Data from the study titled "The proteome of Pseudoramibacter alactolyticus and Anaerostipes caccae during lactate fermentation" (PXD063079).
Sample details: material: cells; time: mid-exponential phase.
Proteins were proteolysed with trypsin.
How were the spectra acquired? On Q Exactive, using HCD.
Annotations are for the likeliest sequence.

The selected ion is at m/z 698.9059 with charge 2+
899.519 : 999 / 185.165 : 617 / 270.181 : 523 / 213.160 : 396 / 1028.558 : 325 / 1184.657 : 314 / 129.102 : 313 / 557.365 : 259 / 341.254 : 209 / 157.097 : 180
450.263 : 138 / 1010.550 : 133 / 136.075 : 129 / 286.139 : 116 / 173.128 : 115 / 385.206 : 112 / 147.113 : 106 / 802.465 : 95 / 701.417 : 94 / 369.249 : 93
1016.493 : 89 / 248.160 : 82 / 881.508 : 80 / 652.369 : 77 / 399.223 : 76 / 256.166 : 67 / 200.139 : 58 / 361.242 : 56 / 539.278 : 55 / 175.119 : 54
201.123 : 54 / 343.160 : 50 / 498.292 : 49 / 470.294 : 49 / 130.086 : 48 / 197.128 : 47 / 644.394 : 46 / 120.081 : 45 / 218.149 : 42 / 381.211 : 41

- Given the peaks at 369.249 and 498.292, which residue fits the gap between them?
  Difference 129.043, in line with glutamate (E) (residue mass 129.043).

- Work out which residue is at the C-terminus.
  The residue is lysine (K).

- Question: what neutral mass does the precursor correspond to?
  Neutral mass: 1395.797 Da; formula: (m/z − 1.00728) × 2.

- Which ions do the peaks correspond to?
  {"y1-18": 129.102, "y1-17": 130.086, "y1": 147.113, "int. VG": 157.097, "a2": 185.165, "int. PV": 197.128, "b2": 213.160, "y2": 248.160, "int. VGV": 256.166, "b3": 270.181, "int. GVE": 286.139, "a4": 341.254, "int. PTGS": 343.160, "y3": 361.242, "b4": 369.249, "int. VGVE": 385.206, "y9^2": 450.263, "a5": 470.294, "b5": 498.292, "int. PTGSPV": 539.278, "y5": 557.365, "y6": 644.394, "y7": 701.417, "y8": 802.465, "y9-18": 881.508, "y9": 899.519, "y10-18": 1010.550, "y10": 1028.558, "y12": 1184.657}

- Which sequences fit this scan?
  IVGVEPTGSPVLTK, 99%

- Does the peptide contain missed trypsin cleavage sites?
  No missed cleavages.

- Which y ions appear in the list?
  y1, y2, y3, y5, y6, y7, y8, y9, y10 and y12.

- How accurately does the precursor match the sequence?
  Theoretical m/z 698.9059; mass error -0.1 ppm.